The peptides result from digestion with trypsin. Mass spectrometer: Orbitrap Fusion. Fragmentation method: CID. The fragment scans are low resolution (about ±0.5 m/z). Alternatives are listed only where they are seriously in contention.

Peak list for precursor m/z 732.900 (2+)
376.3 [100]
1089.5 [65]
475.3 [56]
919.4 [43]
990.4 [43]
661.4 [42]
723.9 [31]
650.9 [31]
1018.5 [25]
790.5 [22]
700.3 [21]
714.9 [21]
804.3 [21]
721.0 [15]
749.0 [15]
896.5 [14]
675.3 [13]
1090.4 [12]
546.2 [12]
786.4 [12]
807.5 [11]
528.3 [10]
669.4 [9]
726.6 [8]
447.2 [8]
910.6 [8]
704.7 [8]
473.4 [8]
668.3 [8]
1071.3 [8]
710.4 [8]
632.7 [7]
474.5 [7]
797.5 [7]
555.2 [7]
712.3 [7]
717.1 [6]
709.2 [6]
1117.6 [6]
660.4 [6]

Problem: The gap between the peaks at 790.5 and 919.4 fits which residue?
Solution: The gap amounts to 128.9; the matching residue is glutamate (E) at residue mass 129.0.

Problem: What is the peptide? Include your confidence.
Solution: EAFVVEEWVK[TMT6plex] (99%)

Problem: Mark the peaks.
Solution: [(376.3, "y1"), (475.3, "y2"), (661.4, "y3"), (790.5, "y4"), (919.4, "y5"), (1018.5, "y6"), (1117.6, "y7"), (668.3, "y9++"), (447.2, "b4"), (546.2, "b5"), (675.3, "b6"), (804.3, "b7"), (990.4, "b8"), (1089.5, "b9"), (528.3, "b5-H2O"), (786.4, "b7-H2O"), (1071.3, "b9-H2O"), (723.9, "p-H2O++"), (1090.4, "b9 iso1")]